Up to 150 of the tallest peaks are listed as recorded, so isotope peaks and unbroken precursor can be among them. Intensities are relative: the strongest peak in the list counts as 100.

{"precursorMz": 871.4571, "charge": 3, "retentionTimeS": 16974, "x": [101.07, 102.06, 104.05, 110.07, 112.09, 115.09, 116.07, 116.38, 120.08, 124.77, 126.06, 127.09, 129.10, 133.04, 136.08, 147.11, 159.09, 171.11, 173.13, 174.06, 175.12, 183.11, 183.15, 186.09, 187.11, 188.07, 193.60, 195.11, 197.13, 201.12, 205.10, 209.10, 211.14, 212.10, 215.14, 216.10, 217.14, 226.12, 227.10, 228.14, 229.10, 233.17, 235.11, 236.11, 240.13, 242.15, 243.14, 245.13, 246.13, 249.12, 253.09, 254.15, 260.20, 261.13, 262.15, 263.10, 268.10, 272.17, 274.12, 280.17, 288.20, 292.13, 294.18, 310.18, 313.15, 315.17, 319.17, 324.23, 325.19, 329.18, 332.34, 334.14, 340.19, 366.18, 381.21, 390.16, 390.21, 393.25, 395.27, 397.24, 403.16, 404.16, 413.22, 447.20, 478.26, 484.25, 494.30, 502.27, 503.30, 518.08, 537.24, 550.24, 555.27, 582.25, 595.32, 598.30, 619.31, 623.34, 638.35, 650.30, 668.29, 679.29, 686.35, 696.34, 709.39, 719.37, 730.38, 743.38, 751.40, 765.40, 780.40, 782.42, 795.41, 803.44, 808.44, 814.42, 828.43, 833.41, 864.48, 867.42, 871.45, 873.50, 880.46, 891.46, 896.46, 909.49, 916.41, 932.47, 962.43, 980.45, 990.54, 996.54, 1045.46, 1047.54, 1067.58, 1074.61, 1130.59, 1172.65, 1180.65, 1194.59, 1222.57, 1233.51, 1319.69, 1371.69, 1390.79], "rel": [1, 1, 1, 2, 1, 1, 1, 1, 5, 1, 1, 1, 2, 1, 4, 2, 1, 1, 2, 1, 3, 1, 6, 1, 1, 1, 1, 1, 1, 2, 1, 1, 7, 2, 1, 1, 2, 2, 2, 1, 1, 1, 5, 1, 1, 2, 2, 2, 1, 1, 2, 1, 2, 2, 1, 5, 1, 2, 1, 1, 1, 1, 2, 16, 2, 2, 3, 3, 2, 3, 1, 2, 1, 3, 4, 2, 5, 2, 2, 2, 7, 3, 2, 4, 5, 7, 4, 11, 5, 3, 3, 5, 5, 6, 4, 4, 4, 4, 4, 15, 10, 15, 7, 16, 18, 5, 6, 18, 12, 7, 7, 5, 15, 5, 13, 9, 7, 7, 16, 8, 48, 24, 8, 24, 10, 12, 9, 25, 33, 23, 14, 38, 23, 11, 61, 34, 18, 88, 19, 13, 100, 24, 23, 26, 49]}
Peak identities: 101.07 [Q immonium], 102.06 [E immonium], 110.07 [H immonium], 129.10 [y1-H2O], 136.08 [Y immonium], 147.11 [y1], 209.10 [b2], 216.10 [int AGS], 226.12 [int PAG], 310.18 [y2], 313.15 [int SPAG], 315.17 [int VSQ], 324.23 [int PLL], 329.18 [int SQL], 340.19 [int LEP], 381.21 [y3], 494.30 [y4], 650.30 [b7-H2O], 668.29 [b7], 709.39 [y6], 808.44 [y15-NH3²⁺], 880.46 [y17-NH3²⁺], 909.49 [y8], 962.43 [b11-H2O], 980.45 [b11], 996.54 [y9], 1067.58 [y10], 1180.65 [y11], 1222.57 [b13], 1390.79 [y13]
Proposed peptides: {"AHTSPSSPAGSLEPLLASTVSQLAYK": "fairly high, 90%"}
Modifications: none
Elemental formula: C115H186N30O39
Calculated mass: 2611.3493 Da
Intensity explained: 37%
Cleavages seen: 13 of 25
Species: Toxoplasma gondii
Neutral mass: 2611.349 Da
Residues whose order the peaks leave open: A1-H2, T3-S7, P8-S11, L12-E13, P14-L15, T19-V20, S21-Q22

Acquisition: Species in the dataset: Homo sapiens and Toxoplasma gondii RH. Conditions of this sample: strain: RH AP2XII-1 mAID / AP2XI-2 mAID; material: infected human foreskin fibroblast cells; genotype: AP2XII-1 and AP2XI-2 conditional double knockdown (auxin-inducible degron); treatment: indole-3-acetic acid (AP2 depletion); time: 48 h; medium: DMEM with 10% fetal bovine serum. The enzyme used for digestion was trypsin. Measured on Q Exactive HF.